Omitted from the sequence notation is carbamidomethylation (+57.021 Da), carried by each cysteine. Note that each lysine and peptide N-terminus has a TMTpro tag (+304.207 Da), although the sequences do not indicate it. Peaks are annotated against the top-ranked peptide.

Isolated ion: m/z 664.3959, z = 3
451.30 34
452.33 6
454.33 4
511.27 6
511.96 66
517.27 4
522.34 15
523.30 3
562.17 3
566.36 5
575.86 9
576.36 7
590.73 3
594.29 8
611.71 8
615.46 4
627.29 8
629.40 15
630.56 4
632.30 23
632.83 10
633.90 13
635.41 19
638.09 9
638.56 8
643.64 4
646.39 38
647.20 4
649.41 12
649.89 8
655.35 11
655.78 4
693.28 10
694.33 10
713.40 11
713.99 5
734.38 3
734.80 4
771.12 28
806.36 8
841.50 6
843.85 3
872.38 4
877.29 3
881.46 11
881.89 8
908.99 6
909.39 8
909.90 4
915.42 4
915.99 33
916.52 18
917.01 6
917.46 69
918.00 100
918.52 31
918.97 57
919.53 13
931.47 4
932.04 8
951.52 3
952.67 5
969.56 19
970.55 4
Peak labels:
y1 +K	451.30
y2 +D	566.36
y4 +FQ	841.50
y5 +Q	969.56
b4(2+)	511.96
b5(2+) +Q	575.86
b6(2+) +F	649.41
b7(2+) +Q	713.40
b8(2+) +D	771.12
y1 iso1	452.33
y5 iso1	970.55
Top candidate: GIKDQFQDK
Reliability: 99%
Lower-ranked matches: none
PTMs: only the fixed ones; Elemental formula: C71[13C]21H150N16[15N]6O25; Monoisotopic mass: 1990.1669 Da; Precursor error: -0.5 ppm; Matched intensity: 23%; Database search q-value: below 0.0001; Protein match: CsbD-like domain-containing protein (KY5_3369, A0A291QA62); Organism: Streptomyces formicae

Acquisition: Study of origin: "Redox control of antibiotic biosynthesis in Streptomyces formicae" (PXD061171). The sample originates from Streptomyces formicae. Sample conditions: material: whole-cell biomass; medium: SFM agar; time: 5 days growth. The sample was digested using trypsin. Peptides were fragmented with CID and the spectra were recorded on Orbitrap Eclipse. MS2 resolution: low (0.5 m/z tolerance).